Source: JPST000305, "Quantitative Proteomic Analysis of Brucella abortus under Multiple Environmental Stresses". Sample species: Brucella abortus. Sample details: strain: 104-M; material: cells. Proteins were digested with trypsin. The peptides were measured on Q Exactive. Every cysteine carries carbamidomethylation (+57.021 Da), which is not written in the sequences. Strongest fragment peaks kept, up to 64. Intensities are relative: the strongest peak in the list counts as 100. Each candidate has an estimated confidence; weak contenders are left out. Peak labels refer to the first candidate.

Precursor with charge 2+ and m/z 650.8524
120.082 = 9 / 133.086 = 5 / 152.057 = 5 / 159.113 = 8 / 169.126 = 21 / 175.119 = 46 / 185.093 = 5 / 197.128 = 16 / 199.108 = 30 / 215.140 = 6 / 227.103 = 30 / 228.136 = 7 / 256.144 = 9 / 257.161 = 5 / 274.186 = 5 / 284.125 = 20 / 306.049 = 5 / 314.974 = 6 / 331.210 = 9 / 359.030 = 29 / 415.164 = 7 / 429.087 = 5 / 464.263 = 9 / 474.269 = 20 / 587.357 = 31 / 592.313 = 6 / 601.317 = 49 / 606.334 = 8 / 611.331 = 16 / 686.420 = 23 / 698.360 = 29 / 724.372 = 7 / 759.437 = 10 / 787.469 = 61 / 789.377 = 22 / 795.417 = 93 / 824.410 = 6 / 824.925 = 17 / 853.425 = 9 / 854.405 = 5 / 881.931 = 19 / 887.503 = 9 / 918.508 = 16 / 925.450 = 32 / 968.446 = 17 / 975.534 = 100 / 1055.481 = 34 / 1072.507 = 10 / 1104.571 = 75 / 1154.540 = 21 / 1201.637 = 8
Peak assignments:
* 175.119 = y1
* 474.269 = y4
* 587.357 = y5
* 686.420 = y6
* 787.469 = y7
* 918.508 = y8
* 975.534 = y9
* 1104.571 = y10
* 1201.637 = y11
* 601.317 = y11++
* 197.128 = b2
* 592.313 = y11-H2O++
* 199.108 = PE-CO internal
* 227.103 = PE internal
* 284.125 = PEG internal
* 415.164 = PEGM internal
Candidates:
#1 VPEGMTVIAIDR [0.99]
Chemical formula: C56H97N15O18S
Cleavages seen: 9 of 11
Protein: Penicillin-binding protein 1A (BruAb1_0926, Q57DJ4)
Residues: 747-758
Organism: Brucella abortus
Observed mass: 1299.690 Da
Residues whose order the peaks leave open: A9-D11
Probably co-isolated: LNPWLDDDGVR, 2+, precursor 650.32. Ions: b2 228.136, y2 274.186, y3 331.210, y7 789.377, b7 854.405, y9 1072.507